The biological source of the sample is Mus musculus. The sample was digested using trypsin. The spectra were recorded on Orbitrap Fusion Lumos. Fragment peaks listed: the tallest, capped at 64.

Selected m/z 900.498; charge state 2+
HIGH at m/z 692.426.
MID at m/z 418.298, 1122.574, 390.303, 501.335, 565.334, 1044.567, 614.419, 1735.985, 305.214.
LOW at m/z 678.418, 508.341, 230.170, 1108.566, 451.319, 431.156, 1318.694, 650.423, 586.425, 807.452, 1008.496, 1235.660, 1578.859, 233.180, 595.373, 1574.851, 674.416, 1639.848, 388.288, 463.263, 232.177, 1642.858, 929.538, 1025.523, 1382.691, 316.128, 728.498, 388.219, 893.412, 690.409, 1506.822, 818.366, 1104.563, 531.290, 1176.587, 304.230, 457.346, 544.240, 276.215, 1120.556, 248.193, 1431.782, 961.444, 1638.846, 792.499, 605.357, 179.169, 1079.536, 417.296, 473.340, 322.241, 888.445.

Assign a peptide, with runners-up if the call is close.
(tmtpro)-IM(ox)LPW(diox)DPSGK(tmtpro) (90%)

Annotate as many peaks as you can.
305.214 is whole tag | 316.128 is int. PW(diox) | 390.303 is a1 | 418.298 is b1 | 431.156 is int. PW(diox)D | 451.319 is y1 | 501.335 is b2-CH4SO | 508.341 is y2 | 544.240 is int. LPW(diox)D | 565.334 is b2 | 595.373 is y3 | 614.419 is b3-CH4SO | 650.423 is a3 | 674.416 is y4-H2O | 678.418 is b3 | 692.426 is y4 | 807.452 is y5 | 929.538 is b5-CH4SO | 1008.496 is y6-NH3 | 1025.523 is y6 | 1044.567 is b6-CH4SO | 1104.563 is y7-H2O | 1108.566 is b6 | 1122.574 is y7 | 1235.660 is y8 | 1318.694 is y9-CH4SO | 1382.691 is y9

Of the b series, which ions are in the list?
b1, b2, b3 and b6.

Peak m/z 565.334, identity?
m/z 565.334: b2, the first 2 residues (IM), charge 1+.

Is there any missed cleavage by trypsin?
There are none.

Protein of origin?
Small ribosomal subunit protein uS3 (Rps3, P62908), residues 188 to 197.